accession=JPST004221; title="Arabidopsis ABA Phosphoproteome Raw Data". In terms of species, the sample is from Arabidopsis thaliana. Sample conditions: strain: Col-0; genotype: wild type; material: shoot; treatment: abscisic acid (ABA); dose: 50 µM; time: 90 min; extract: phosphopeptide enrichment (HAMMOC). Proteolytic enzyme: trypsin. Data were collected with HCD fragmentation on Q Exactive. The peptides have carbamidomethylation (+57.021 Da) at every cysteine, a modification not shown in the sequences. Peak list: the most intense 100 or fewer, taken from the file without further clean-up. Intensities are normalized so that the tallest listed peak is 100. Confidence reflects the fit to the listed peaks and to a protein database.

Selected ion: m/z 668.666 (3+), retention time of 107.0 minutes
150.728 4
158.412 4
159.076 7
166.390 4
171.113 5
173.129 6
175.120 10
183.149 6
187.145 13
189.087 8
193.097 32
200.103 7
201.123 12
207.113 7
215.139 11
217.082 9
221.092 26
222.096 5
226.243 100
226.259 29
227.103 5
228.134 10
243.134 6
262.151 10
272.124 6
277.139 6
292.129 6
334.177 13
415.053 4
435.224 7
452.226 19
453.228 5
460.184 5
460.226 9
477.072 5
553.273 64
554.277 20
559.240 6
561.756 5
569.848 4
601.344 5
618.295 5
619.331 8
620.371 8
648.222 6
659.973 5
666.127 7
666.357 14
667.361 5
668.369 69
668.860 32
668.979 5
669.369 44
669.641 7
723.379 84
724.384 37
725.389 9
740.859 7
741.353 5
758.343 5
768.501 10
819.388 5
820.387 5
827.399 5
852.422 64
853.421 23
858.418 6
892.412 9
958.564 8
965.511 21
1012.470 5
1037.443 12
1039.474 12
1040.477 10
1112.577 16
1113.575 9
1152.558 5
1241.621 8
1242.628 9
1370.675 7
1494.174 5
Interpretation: GYITAQEEFLEGITW[+3.9949]SR [fairly confident, 90%]
Molecular formula: C90H134N22O30
Monoisotopic mass: 2002.9636 Da
Cleavages seen: 13 of 16
Measured neutral mass: 2002.976 Da
Residues whose order the peaks leave open: G1-Y2, A5-E7
Matched peaks:
y6: 723.379
y7: 852.422
y4: 553.273
y6 M+1: 724.384
a2: 193.097
b2: 221.092
y7 M+1: 853.421
y8: 965.511
y4 M+1: 554.277
y3: 452.226
y9: 1112.577
y5: 666.357
int IT-CO: 187.145
b3: 334.177
b9: 1039.474
int IT: 215.139
y1: 175.120
y2: 262.151
b9 M+1: 1040.477
y9 M+1: 1113.575
y6 M+2: 725.389
b8: 892.412
y10 M+1: 1242.628
y10: 1241.621
b4: 435.224
int AQ: 200.103
y12-H2O++: 740.859
int LE: 243.134
y4++: 277.139
int TW[+3.9949]: 292.129
y14-NH3++: 827.399
y5 M+1: 667.361
b10: 1152.558
y3 M+1: 453.228
int GI: 171.113
b2 M+1: 222.096